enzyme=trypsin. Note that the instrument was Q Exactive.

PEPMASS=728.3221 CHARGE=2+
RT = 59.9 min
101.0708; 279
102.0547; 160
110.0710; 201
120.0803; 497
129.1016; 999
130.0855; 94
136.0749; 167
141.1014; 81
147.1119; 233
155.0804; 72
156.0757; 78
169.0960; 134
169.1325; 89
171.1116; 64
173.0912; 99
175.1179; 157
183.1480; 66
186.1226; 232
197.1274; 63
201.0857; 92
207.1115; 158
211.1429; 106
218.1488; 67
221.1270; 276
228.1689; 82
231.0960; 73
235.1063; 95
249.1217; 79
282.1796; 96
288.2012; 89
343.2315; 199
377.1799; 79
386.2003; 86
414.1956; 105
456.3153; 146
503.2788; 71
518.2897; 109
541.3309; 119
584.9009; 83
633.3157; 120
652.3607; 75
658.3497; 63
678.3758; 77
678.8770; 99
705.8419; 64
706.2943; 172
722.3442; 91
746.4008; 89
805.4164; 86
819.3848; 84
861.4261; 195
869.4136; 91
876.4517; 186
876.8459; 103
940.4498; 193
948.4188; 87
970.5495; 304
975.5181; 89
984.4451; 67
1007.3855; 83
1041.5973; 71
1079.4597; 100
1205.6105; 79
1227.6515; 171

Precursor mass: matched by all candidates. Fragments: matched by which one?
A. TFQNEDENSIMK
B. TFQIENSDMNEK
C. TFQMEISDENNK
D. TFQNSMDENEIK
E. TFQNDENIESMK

The answer is TFQMEISDENNK, option C.

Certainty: 0.99
Ions assigned:
* 129.1016 = y1-H2O
* 120.0803 = F immonium
* 101.0708 = Q immonium
* 221.1270 = a2
* 147.1119 = y1
* 706.2943 = y6
* 102.0547 = E immonium
* 1079.4597 = y9
* 130.0855 = y1-NH3
* 948.4188 = y8
* 819.3848 = y7
* 249.1217 = b2
* 377.1799 = b3